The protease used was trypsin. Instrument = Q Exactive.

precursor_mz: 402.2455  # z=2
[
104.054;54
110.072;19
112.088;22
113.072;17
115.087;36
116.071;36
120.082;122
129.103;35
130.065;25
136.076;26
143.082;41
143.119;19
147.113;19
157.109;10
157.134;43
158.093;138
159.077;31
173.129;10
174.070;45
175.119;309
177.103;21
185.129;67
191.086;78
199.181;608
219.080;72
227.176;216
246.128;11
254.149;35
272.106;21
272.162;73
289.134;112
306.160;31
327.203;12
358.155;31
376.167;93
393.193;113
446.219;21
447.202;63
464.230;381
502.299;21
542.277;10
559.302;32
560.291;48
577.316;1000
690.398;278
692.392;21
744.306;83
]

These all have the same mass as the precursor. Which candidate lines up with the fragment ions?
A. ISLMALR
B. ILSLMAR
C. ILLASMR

Result: C, ILLASMR. Counting the matched b and y ions gives 2 for A, 4 for B and 7 for C.

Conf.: 99%
Fragment assignments: imm(M) (104.054); imm(R-NH3) (112.088); y1-H2O (157.109); internal-LA-CO (157.134); y1-NH3 (158.093); internal-AS (159.077); y1 (175.119); internal-LA (185.129); internal-SM-CO (191.086); a2 (199.181); internal-SM (219.080); b2 (227.176); internal-LAS-H2O (254.149); internal-LAS (272.162); y2-NH3 (289.134); y2 (306.160); y3-NH3 (376.167); y3 (393.193); y4-H2O (446.219); y4-NH3 (447.202); y4 (464.230); y5-H2O (559.302); y5-NH3 (560.291); y5 (577.316); y6 (690.398)